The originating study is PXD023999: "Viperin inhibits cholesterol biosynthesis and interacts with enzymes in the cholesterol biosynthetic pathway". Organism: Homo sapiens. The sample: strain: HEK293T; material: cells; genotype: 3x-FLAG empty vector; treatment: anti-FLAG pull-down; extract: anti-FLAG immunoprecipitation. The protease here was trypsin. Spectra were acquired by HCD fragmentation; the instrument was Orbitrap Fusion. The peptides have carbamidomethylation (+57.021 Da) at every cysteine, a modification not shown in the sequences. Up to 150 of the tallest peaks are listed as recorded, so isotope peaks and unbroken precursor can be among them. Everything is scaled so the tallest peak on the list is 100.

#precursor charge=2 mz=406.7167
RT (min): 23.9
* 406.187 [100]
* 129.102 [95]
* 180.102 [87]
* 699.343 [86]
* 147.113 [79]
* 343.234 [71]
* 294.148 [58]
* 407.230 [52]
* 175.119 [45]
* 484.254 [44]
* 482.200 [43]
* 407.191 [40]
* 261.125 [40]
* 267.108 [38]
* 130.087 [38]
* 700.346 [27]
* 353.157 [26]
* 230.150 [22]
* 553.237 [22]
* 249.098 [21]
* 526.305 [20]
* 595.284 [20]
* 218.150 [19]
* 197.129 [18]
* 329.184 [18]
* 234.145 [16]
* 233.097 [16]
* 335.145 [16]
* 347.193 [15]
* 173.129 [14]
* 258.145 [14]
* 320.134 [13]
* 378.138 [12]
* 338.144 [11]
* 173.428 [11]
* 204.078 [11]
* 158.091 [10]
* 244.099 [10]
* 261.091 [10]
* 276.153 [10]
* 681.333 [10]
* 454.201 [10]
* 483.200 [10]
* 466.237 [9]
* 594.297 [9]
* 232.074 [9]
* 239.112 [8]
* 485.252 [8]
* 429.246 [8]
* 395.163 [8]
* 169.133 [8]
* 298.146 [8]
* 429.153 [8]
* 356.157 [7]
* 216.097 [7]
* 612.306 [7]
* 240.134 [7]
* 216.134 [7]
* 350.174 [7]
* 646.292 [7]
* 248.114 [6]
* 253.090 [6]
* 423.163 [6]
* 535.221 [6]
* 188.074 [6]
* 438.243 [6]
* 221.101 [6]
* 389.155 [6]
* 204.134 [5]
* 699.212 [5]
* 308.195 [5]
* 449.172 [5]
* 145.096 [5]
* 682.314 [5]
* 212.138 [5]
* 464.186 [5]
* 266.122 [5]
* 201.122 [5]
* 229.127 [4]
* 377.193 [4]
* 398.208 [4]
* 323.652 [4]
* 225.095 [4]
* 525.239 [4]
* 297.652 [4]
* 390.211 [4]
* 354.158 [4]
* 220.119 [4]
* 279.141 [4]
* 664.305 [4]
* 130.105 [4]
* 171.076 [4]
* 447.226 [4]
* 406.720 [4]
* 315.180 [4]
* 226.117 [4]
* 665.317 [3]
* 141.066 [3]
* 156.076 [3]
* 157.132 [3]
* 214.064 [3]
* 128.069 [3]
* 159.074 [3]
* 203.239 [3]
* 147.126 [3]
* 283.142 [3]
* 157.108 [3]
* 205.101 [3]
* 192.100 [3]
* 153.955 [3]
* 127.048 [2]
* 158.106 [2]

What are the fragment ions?
y1-H2O	129.102
y1-NH3	130.087
y1-H2O 13C	130.105
y1	147.113
a2	173.129
b2	201.122
y2	218.150
y5-H2O^2	297.652
b5^2	298.146
int HEA-H2O	320.134
b3	329.184
int SQH-H2O	335.145
int HEA	338.144
y3	347.193
y6^2	350.174
int SQH	353.157
int SQH 13C	354.158
prec-NH3^2	398.208
prec^2	406.720
a4	438.243
b4	466.237
int SQHE	482.200
int SQHE 13C	483.200
y4	484.254
y5-H2O	594.297
b5	595.284
y5	612.306
y6-H2O	681.333
y6-NH3	682.314
y6	699.343
y6 13C	700.346

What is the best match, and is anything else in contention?
1. ISQHEAK (firm, 99%)